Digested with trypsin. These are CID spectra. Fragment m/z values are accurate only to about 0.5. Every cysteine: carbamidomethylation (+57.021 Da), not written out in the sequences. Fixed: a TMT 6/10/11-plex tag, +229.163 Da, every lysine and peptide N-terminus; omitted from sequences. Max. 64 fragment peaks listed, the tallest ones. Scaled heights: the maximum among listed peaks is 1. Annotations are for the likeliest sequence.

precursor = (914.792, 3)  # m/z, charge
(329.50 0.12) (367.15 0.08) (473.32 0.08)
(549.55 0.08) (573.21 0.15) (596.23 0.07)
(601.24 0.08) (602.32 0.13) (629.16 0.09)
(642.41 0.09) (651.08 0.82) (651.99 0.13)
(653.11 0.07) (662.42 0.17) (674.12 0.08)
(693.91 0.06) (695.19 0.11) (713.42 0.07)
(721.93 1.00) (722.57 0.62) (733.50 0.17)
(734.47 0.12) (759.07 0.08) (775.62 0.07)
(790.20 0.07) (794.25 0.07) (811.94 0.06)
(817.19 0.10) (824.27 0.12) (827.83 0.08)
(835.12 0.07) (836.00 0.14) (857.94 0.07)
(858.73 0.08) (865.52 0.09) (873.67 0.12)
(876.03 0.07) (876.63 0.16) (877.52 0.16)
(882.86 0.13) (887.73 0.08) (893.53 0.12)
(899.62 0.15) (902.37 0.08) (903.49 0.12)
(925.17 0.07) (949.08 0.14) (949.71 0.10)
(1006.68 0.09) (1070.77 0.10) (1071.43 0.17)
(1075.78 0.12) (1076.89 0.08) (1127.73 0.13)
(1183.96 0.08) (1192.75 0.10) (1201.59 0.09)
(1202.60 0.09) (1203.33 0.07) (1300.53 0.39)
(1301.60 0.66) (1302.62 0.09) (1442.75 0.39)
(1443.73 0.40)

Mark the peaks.
y6 662.42, y7 +L 775.62, y8 +T 876.63, y11^2+ +DSL 596.23, y14 +PGP 1442.75, y14^2+ 721.93, b1 +V 329.50, b4 +PFC 733.50, b6 +GP 887.73, b9 +GEQ 1201.59, b10 +V 1300.53, b10^2+ 651.08, y4-NH3 473.32, b16-H2O^2+ 925.17, y14 13C 1443.73

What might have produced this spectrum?
* VPFCGPGEQVPGPDSLTLGDDSIR [99%]

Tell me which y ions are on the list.
y6, y7, y8, y11 and y14.

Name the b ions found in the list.
b1, b4, b6, b9 and b10.

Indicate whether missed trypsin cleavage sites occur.
None.

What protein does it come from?
Palmitoyltransferase ZDHHC8 (ZDHHC8, Q9ULC8), residues 367 to 390.